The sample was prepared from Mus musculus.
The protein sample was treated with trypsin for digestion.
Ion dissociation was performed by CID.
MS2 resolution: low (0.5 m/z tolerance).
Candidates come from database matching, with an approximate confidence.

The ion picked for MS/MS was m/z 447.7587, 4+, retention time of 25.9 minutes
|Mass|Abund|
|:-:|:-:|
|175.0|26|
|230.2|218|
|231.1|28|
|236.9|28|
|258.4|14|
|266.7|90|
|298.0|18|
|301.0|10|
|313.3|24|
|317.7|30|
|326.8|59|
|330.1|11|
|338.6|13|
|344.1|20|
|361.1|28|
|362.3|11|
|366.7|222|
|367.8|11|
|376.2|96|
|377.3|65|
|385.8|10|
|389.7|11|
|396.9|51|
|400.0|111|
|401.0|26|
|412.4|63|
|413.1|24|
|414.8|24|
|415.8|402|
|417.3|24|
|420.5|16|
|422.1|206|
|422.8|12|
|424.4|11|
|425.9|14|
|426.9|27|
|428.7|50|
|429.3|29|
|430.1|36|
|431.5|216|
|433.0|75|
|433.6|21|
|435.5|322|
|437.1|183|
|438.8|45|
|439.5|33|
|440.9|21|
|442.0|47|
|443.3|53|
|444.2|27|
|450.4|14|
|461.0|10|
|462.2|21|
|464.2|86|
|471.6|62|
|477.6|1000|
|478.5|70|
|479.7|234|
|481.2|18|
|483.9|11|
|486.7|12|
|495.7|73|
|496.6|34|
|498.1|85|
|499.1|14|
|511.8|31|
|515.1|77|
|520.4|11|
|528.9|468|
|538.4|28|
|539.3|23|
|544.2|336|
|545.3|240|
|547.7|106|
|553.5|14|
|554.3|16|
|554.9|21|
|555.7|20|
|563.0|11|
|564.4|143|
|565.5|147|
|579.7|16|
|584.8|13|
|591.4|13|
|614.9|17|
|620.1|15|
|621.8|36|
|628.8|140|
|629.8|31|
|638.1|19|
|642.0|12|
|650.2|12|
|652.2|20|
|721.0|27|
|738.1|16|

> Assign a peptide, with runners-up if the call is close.
(tmt)-NQGLREEAERK(tmt), 0.99

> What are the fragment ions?
y2 2+ at 266.7, b1 at 344.1, y4 2+ at 366.7, y1 at 376.2, b5 2+ at 400.0, y5 2+ at 431.5, b6 2+ at 464.2, b7 2+ at 528.9, b8 2+ at 564.4, b9 2+ at 628.8

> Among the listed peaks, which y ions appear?
y1, y2, y4 and y5.

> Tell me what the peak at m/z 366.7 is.
The ion y4 2+ gives the peak at m/z 366.7; it corresponds to the last 4 residues (AERK), charge 2+.

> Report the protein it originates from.
Huntingtin-interacting protein 1-related protein (Hip1r, Q9JKY5), residues 429 to 439.